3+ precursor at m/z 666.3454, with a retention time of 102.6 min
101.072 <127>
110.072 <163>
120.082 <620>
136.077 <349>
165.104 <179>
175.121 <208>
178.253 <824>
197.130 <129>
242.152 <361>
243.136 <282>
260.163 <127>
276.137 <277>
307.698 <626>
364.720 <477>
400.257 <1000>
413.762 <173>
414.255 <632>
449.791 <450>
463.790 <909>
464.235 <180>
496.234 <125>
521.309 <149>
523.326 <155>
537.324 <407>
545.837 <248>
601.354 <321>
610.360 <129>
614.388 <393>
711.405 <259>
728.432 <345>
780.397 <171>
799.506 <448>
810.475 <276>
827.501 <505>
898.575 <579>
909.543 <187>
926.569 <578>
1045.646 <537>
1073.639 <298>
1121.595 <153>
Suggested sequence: [TMT6plex]-AM[Oxidation]HYQDLIM[Dioxidation]EVLTR [very low]
Neutral mass: 1996.014 Da
Marked peaks: 101.072 = Imm-Q, 110.072 = Imm-H, 136.077 = Imm-Y, 175.121 = y1, 496.234 = b6++, 780.397 = y6, 1121.595 = y9

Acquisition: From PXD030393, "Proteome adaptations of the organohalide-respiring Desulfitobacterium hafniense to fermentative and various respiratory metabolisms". Organism of origin: Desulfitobacterium hafniense DCB-2. Experimental condition: strain: DCB-2; material: cells; extract: OFF-Gel peptide fraction; fraction: 05. Digestion protease: trypsin. The mass spectrometer used was Orbitrap Fusion Lumos, with HCD as the fragmentation method.